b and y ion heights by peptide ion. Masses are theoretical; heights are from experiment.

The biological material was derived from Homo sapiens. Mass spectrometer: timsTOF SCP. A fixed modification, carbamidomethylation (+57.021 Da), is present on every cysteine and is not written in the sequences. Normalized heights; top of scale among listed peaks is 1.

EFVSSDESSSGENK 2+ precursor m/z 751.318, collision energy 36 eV
261.156 Th / 0.77 "y2"
277.118 Th / 0.72 "b2"
376.187 Th / 0.95 "b3"
390.198 Th / 0.49 "y3"
447.220 Th / 0.87 "y4"
463.219 Th / 0.76 "b4"
534.252 Th / 0.50 "y5"
550.251 Th / 0.92 "b5"
621.284 Th / 0.74 "y6"
665.278 Th / 0.08 "b6"
708.316 Th / 0.77 "y7"
794.320 Th / 0.53 "b7"
837.358 Th / 0.77 "y8"
881.352 Th / 0.68 "b8"
952.385 Th / 0.81 "y9"
968.384 Th / 0.62 "b9"
1039.417 Th / 0.65 "y10"
1112.438 Th / 0.83 "b11"
1126.449 Th / 1.00 "y11"
1225.518 Th / 0.53 "y12"
1241.480 Th / 0.71 "b12"

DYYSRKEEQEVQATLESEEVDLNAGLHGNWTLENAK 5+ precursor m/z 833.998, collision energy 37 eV
279.098 Th / 0.55 "b2"
332.193 Th / 0.73 "y3"
343.151 Th / 0.83 "b5^2"
461.235 Th / 0.85 "y4"
574.320 Th / 0.61 "y5"
641.831 Th / 0.70 "y11^2"
664.791 Th / 0.92 "b10^2"
670.341 Th / 0.85 "y12^2"
675.367 Th / 0.18 "y6"
705.860 Th / 0.83 "y13^2"
762.881 Th / 0.55 "y14^2"
778.355 Th / 0.85 "b12^2"
813.389 Th / 0.26 "b6"
813.873 Th / 1.00 "b13^2"
819.423 Th / 0.37 "y15^2"
861.446 Th / 0.36 "y7"
864.397 Th / 0.97 "b14^2"
876.937 Th / 0.60 "y16^2"
920.939 Th / 0.64 "b15^2"
926.471 Th / 0.69 "y17^2"
985.461 Th / 0.78 "b16^2"
990.992 Th / 0.74 "y18^2"
1032.511 Th / 0.35 "y9"
1055.514 Th / 0.64 "y19^2"
1071.474 Th / 0.74 "b8"
1093.498 Th / 0.61 "b18^2"
1099.030 Th / 0.73 "y20^2"
1158.019 Th / 0.44 "b19^2"

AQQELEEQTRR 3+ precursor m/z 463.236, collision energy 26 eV
200.103 Th / 0.09 "b2"
280.667 Th / 0.10 "y4^2"
328.162 Th / 0.13 "b3"
331.220 Th / 0.08 "y2"
345.188 Th / 0.13 "y5^2"
409.709 Th / 0.12 "y6^2"
432.268 Th / 0.09 "y3"
457.204 Th / 0.06 "b4"
466.251 Th / 0.51 "y7^2"
530.773 Th / 0.48 "y8^2"
560.326 Th / 0.03 "y4"
594.802 Th / 1.00 "y9^2"
658.831 Th / 0.12 "y10^2"
689.369 Th / 0.08 "y5"
699.331 Th / 0.10 "b6"
818.411 Th / 0.11 "y6"

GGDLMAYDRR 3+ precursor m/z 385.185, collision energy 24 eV
305.159 Th / 0.31 "y4^2"
331.220 Th / 0.47 "y2"
340.677 Th / 0.68 "y5^2"
406.198 Th / 0.50 "y6^2"
446.247 Th / 0.30 "y3"
462.740 Th / 0.72 "y7^2"
520.253 Th / 1.00 "y8^2"
548.764 Th / 0.47 "y9^2"
609.310 Th / 0.29 "y4"
680.347 Th / 0.61 "y5"

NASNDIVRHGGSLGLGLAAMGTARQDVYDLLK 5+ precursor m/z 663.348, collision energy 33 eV
373.281 Th / 0.46 "y3"
615.273 Th / 0.50 "b6"
689.845 Th / 0.95 "b14^2"
689.870 Th / 1.00 "y12^2"
746.387 Th / 0.85 "b15^2"
755.390 Th / 0.14 "y13^2"
774.898 Th / 0.87 "b16^2"
790.909 Th / 0.28 "y14^2"
826.427 Th / 0.59 "y15^2"
831.440 Th / 0.59 "b17^2"
866.958 Th / 0.15 "b18^2"

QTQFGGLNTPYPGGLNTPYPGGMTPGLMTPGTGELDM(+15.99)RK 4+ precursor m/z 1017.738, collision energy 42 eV
303.214 Th / 0.83 "y2"
450.249 Th / 0.47 "y3"
505.241 Th / 0.78 "b4"
846.410 Th / 0.78 "b8"
947.458 Th / 0.48 "b9"
954.455 Th / 0.57 "y18^2"
1031.492 Th / 1.00 "y20^2"
1212.074 Th / 0.90 "y23^2"

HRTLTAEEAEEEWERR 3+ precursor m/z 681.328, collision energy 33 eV
294.167 Th / 0.76 "b2"
331.220 Th / 0.17 "y2"
388.196 Th / 1.00 "y5^2"
452.717 Th / 0.81 "y6^2"
552.757 Th / 0.62 "y8^2"
569.778 Th / 0.89 "b10^2"
609.347 Th / 0.49 "b5"
617.278 Th / 0.65 "y9^2"
634.299 Th / 0.83 "b11^2"
680.384 Th / 0.33 "b6"
934.432 Th / 0.44 "b15^2"
1009.506 Th / 0.53 "b9"

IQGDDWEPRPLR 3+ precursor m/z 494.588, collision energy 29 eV
288.203 Th / 0.23 "y2"
319.708 Th / 0.67 "y5^2"
384.230 Th / 0.22 "y6^2"
385.256 Th / 0.13 "y3"
477.269 Th / 0.64 "y7^2"
529.225 Th / 0.13 "b5"
534.783 Th / 0.28 "y8^2"
592.296 Th / 0.27 "y9^2"
597.781 Th / 0.19 "b10^2"
620.807 Th / 1.00 "y10^2"
638.410 Th / 0.12 "y5"
684.836 Th / 0.18 "y11^2"
1068.558 Th / 0.07 "y8"

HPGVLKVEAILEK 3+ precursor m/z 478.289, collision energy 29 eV
235.119 Th / 0.49 "b2"
276.155 Th / 0.27 "y2"
292.140 Th / 0.63 "b3"
366.232 Th / 0.62 "b7^2"
389.239 Th / 0.64 "y3"
391.209 Th / 0.36 "b4"
430.753 Th / 0.17 "b8^2"
466.272 Th / 0.54 "b9^2"
502.324 Th / 0.29 "y4"
504.293 Th / 0.90 "b5"
522.814 Th / 0.50 "b10^2"
573.361 Th / 0.51 "y5"
599.874 Th / 0.36 "y11^2"
632.388 Th / 0.49 "b6"
648.400 Th / 0.44 "y12^2"
702.403 Th / 1.00 "y6"
801.472 Th / 0.47 "y7"
929.567 Th / 0.22 "y8"

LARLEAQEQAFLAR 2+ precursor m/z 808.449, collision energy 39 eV
506.309 Th / 0.60 "y4"
583.356 Th / 0.75 "b5"
654.393 Th / 0.42 "b6"
834.447 Th / 0.26 "y7"
911.495 Th / 0.73 "b8"
962.505 Th / 0.48 "y8"
1033.542 Th / 1.00 "y9"
1257.659 Th / 0.07 "b11"
1275.669 Th / 0.34 "y11"

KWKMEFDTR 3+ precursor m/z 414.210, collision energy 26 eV
276.167 Th / 1.00 "y2"
315.182 Th / 0.40 "b2"
391.194 Th / 1.00 "y3"
443.277 Th / 0.27 "b3"
463.724 Th / 0.62 "y7^2"
483.231 Th / 0.51 "b7^2"
533.755 Th / 0.91 "b8^2"
538.262 Th / 0.35 "y4"
556.763 Th / 0.62 "y8^2"
667.305 Th / 0.28 "y5"
798.345 Th / 0.74 "y6"
926.440 Th / 0.26 "y7"

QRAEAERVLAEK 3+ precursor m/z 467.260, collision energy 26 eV
347.193 Th / 0.12 "y3"
356.204 Th / 0.16 "b3"
421.217 Th / 0.30 "b7^2"
422.748 Th / 0.05 "y7^2"
458.267 Th / 0.14 "y8^2"
460.277 Th / 0.13 "y4"
470.752 Th / 0.12 "b8^2"
485.247 Th / 0.17 "b4"
527.294 Th / 0.16 "b9^2"
558.306 Th / 0.10 "y10^2"
559.345 Th / 0.12 "y5"
562.812 Th / 0.43 "b10^2"
627.333 Th / 1.00 "b11^2"
636.357 Th / 0.14 "y11^2"
685.326 Th / 0.14 "b6"

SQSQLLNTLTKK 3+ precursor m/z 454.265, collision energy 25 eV
216.098 Th / 0.47 "b2"
303.130 Th / 0.46 "b3"
352.719 Th / 0.73 "y6^2"
376.255 Th / 1.00 "y3"
409.261 Th / 0.58 "y7^2"
431.188 Th / 0.47 "b4"
465.803 Th / 0.48 "y8^2"
489.340 Th / 0.52 "y4"
529.832 Th / 0.77 "y9^2"
544.273 Th / 0.66 "b5"
573.348 Th / 0.38 "y10^2"
590.387 Th / 0.33 "y5"
704.430 Th / 0.68 "y6"
817.514 Th / 0.24 "y7"
930.598 Th / 0.50 "y8"

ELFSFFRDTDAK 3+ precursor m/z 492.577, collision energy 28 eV
218.150 Th / 0.63 "y2"
333.177 Th / 0.54 "y3"
426.714 Th / 0.83 "y7^2"
434.225 Th / 0.33 "y4"
500.248 Th / 1.00 "y8^2"
543.764 Th / 0.85 "y9^2"
617.299 Th / 0.46 "y10^2"
673.841 Th / 0.70 "y11^2"
705.353 Th / 0.51 "y6"
999.489 Th / 0.27 "y8"
1086.521 Th / 0.55 "y9"